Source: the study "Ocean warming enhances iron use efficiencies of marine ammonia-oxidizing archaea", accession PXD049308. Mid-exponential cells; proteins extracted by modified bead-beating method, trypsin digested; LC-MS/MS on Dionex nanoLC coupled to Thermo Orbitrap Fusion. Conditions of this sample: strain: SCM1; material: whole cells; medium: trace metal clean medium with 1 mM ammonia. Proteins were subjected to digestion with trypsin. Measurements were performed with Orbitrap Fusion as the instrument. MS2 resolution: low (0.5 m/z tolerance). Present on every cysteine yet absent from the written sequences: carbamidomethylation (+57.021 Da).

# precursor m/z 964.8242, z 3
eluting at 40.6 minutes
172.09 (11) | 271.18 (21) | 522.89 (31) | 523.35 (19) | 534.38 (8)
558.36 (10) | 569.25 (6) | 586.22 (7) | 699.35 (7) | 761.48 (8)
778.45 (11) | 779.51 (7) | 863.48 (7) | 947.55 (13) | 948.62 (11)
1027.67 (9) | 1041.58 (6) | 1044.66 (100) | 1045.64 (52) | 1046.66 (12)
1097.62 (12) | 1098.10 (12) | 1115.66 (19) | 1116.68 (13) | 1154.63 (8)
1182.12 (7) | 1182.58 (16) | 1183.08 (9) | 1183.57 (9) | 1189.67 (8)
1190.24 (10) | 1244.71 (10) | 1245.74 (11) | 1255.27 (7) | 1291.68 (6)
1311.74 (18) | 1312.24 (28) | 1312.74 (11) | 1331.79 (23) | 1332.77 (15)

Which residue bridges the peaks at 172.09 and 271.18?
The spacing comes out at 99.09. That corresponds to valine (V), residue mass 99.07.

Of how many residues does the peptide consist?
Residue count: 27.

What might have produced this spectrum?
NGVDEAILLDHNGNVSEAPGENIFIVR
Reliability: high

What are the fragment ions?
y9+ = 1044.66; y9+ iso1 = 1045.64; y9++ = 522.89; y12+ = 1331.79; b3+ = 271.18; y10+ = 1115.66; y24++ = 1311.74; y12+ iso1 = 1332.77; y10+ iso1 = 1116.68; y8+ = 947.55; y20++ or y10-H2O+ = 1097.62; b2+ = 172.09; y10++ or a6+ = 558.36; y11+ = 1244.71; y9-NH3+ = 1027.67; y4+ = 534.38; y6+ = 761.48; y22++ = 1189.67; b6+ = 586.22; b7+ = 699.35; b12+ = 1291.68; b6-NH3+ = 569.25